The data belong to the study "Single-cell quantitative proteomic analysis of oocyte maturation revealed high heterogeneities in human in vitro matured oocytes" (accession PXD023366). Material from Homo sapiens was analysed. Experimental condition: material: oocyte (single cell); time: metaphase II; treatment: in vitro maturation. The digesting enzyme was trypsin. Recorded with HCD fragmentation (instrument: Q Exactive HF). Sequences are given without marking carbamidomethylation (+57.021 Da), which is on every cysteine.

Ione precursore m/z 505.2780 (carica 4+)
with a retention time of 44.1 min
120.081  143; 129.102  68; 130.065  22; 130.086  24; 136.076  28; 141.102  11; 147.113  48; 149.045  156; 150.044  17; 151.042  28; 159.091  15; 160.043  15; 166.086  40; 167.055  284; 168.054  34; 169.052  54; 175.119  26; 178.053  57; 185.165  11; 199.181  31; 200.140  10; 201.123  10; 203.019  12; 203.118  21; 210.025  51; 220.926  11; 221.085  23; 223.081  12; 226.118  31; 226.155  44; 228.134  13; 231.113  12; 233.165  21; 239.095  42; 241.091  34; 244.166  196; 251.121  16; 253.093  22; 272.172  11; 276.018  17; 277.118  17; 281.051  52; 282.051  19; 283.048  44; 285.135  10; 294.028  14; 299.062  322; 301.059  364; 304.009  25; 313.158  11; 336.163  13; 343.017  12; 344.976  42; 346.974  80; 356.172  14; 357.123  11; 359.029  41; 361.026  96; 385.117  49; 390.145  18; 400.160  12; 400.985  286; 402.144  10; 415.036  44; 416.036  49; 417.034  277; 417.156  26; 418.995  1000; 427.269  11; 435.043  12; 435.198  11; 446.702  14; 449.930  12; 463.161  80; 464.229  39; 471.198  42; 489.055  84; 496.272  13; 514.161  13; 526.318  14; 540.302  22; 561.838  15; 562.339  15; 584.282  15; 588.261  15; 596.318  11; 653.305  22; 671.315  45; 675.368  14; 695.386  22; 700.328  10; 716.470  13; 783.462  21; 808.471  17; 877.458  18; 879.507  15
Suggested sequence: AFHDISPQAPTHFLVIPK
Reliability: very likely
Calculated monoisotopic mass: 2017.0785 Da; Explained intensity: 14%; Backbone bonds with an ion: 10 of 17; Taxon: Homo sapiens; Measured neutral mass: 2017.083 Da; Order not fixed by the main ion series: A1-H3, P7-Q8, P10-T11, F13-I16
Fragment assignments:
120.081: imm. F
129.102: y_1-H2O
130.086: y_1-NH3
147.113: y_1
226.155: y_2-H2O
244.166: y_2
336.163: b_6(2+)
356.172: b_3
427.269: y_7(2+)
449.930: y_12(3+)
471.198: b_4
526.318: y_9(2+)
561.838: y_10(2+)
562.339: y_10(2+) iso1
584.282: b_5
653.305: b_6-H2O
671.315: b_6
716.470: y_6